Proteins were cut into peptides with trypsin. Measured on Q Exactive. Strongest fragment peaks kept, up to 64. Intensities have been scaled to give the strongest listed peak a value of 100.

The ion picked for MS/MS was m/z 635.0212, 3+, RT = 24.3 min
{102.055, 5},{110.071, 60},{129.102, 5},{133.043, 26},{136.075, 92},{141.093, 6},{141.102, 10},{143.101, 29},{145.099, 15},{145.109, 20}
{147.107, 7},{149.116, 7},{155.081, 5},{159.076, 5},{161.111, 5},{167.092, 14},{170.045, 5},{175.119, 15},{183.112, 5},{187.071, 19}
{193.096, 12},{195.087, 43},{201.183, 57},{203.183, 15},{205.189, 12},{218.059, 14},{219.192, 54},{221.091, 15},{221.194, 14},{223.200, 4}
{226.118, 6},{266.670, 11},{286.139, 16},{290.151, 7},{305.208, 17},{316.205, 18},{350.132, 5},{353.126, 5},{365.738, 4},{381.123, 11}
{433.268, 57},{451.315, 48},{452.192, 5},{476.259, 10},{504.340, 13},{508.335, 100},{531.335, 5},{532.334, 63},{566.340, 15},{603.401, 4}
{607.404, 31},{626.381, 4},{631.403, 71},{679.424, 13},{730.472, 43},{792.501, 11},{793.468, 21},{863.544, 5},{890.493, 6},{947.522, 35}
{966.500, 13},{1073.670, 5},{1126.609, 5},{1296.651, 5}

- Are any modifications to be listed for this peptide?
  Yes, as follows: an iTRAQ 8-plex tag on the N-terminus, carbamidomethylation on C5 and an iTRAQ 8-plex tag on K12.

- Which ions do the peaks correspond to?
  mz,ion
102.055,imm(E)
133.043,imm(C(cam))
136.075,imm(Y)
159.076,internal-GE-CO
187.071,internal-GE
193.096,internal-GY-CO
218.059,internal-C[+57.0215]G
221.091,internal-GY
286.139,internal-GEV
305.208,cleaved tag
350.132,internal-YGE
381.123,internal-C[+57.0215]GY
433.268,b1
451.315,y1
504.340,a2
508.335,y2
532.334,b2
607.404,y3
631.403,b3
730.472,b4
793.468,y5
890.493,b5
947.522,b6
1296.651,b9

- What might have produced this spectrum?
  [+304.2054]-QVVVC[+57.0215]GYGEVGK[+304.2054] (prob. 0.99)

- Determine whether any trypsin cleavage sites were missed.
  Missed sites: 0.

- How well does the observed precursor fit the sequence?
  Theoretical m/z = 635.0238, thus error = -4.0 ppm.

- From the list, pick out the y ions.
  y1, y2, y3 and y5.

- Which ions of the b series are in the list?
  b1, b2, b3, b4, b5, b6 and b9.